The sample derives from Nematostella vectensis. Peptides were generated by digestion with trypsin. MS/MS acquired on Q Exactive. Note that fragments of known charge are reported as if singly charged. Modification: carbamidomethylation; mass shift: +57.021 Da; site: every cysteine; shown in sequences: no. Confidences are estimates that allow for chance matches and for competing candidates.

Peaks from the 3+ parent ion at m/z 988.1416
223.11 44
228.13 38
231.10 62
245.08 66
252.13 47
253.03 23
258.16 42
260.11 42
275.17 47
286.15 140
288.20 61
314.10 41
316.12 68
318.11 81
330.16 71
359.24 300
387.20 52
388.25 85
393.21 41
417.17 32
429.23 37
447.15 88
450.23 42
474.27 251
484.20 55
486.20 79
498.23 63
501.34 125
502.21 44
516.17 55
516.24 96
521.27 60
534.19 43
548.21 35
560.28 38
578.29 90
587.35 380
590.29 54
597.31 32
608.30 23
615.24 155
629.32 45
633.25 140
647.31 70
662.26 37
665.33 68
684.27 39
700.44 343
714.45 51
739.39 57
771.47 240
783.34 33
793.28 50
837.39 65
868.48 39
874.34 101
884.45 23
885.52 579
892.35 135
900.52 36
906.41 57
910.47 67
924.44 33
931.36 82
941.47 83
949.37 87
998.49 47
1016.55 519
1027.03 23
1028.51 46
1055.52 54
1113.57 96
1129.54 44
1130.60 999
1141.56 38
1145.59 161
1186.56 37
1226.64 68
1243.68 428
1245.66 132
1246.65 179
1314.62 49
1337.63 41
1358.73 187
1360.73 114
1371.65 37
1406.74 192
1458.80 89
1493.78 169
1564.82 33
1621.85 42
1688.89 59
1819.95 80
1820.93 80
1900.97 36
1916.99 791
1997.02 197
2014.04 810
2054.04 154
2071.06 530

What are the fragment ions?
288.20 y2, 359.24 y3, 474.27 y4, 587.35 y5, 700.44 y6, 771.47 y7, 885.52 y8, 1016.55 y9, 1130.60 y10, 1243.68 y11, 1406.74 y12, 1493.78 y13, 1564.82 y14, 1621.85 y15, 1819.95 y17, 910.47 y17 2+, 1916.99 y18, 2014.04 y19, 2071.06 y20, 318.11 b3, 447.15 b4, 534.19 b5, 633.25 b6, 793.28 b7, 892.35 b8, 949.37 b9, 868.48 y8-NH3, 1113.57 y10-NH3, 1997.02 y19-NH3, 2054.04 y20-NH3, 1027.03 y20-H2O 2+, 516.17 b5-H2O, 615.24 b6-H2O, 874.34 b8-H2O, 931.36 b9-H2O, 228.13 internal-LN, 245.08 internal-DE, 252.13 internal-GPP, 260.11 internal-VC, 393.21 internal-PPPT, 450.23 internal-PPPTG, 521.27 internal-PPPTGA

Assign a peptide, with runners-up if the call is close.
MADESVCVGPPPTGASYLNMNAILDAIR (99%)

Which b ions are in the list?
b3, b4, b5, b6, b7, b8 and b9.

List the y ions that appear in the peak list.
y2, y3, y4, y5, y6, y7, y8, y9, y10, y11, y12, y13, y14, y15, y17, y18, y19 and y20.